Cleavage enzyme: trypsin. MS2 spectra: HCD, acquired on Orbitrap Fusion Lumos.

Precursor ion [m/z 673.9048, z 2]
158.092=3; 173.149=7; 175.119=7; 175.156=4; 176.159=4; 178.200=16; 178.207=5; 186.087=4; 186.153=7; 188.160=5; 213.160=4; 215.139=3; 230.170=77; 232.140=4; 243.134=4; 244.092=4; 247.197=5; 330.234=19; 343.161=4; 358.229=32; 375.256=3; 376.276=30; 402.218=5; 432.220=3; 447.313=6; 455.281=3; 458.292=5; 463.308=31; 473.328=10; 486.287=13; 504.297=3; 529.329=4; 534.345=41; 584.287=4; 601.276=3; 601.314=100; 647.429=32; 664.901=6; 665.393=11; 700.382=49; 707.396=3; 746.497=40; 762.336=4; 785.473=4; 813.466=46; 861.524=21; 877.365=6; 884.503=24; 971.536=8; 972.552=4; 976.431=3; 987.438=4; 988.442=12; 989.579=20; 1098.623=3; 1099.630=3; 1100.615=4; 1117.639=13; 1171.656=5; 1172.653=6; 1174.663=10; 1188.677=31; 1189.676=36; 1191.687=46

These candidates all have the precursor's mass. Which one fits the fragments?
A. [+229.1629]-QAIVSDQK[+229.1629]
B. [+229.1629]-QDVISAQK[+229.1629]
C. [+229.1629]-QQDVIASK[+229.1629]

C, i.e. [+229.1629]-QQDVIASK[+229.1629]. Number of matched b and y ions: 4 for A, 4 for B and 14 for C.

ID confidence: confident
What each peak is: 213.160: internal VI, 230.170: cleaved tag, 244.092: internal QD, 330.234: a1, 343.161: internal QDV, 358.229: b1, 376.276: y1, 458.292: a2, 463.308: y2, 486.287: b2, 534.345: y3, 584.287: b3-NH3, 601.314: b3, 647.429: y4, 664.901: prec-H2O++, 665.393: prec-NH3++, 700.382: b4, 746.497: y5, 785.473: a5, 813.466: b5, 861.524: y6, 884.503: b6, 971.536: b7, 972.552: y7-NH3, 989.579: y7